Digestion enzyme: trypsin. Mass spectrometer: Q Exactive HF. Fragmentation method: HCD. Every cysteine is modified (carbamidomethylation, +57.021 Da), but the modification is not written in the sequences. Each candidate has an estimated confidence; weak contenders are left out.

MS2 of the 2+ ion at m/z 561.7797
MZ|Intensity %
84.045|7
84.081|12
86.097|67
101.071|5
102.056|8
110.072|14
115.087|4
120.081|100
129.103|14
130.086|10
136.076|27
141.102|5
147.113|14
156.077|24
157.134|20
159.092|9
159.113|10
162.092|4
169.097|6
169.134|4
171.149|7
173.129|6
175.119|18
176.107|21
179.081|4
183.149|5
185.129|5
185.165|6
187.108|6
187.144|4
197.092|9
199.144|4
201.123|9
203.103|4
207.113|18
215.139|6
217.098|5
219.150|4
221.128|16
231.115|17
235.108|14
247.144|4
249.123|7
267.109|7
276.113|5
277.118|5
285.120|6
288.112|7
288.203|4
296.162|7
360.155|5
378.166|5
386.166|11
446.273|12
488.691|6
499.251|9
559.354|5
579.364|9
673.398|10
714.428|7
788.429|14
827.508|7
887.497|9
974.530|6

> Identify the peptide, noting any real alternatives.
FTEFVLTEH
Confidence in the match: 99%

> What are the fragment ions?
84.045 E-H2O immonium
86.097 L/I immonium
102.056 E immonium
110.072 H immonium
120.081 F immonium
156.077 y1
221.128 a2
231.115 b2-H2O
249.123 b2
267.109 y2-H2O
285.120 y2
360.155 b3-H2O
378.166 b3
386.166 y3
499.251 y4